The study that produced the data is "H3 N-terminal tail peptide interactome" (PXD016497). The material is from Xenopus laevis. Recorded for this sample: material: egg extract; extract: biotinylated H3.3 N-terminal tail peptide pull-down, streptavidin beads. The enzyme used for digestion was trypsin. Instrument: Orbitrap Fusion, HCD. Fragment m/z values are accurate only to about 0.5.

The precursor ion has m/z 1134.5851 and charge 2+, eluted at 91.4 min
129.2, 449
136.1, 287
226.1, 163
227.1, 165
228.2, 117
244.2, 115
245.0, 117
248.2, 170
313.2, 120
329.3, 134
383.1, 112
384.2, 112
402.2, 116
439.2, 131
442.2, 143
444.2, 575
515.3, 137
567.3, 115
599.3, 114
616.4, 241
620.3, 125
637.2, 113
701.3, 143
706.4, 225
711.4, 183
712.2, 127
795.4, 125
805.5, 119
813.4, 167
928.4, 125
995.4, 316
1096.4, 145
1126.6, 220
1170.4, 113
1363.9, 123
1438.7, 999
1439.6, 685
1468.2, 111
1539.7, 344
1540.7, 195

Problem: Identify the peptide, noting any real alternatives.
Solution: GVLNMTLTPSQGTYVFDPVTK - 99%

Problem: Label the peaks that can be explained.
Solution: y2 248.2; y4 444.2; y6 706.4; y7 805.5; y10 1126.6; y13 1438.7; y14 1539.7; b4 384.2; b5 515.3; b6 616.4; y3-H2O 329.3; b6-NH3 599.3; b7-H2O 711.4; b8-NH3 813.4; a2 129.2; imm Y 136.1; y13 iso1 1439.6; y14 iso1 1540.7

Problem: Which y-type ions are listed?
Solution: y2, y4, y6, y7, y10, y13 and y14.

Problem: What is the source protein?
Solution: Adaptor related protein complex 3 subunit mu 2 S homeolog (ap3m2.S, Q5PPX3), residues 317 to 337.

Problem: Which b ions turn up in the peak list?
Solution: b4, b5 and b6.

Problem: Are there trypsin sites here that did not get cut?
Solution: No missed cleavages.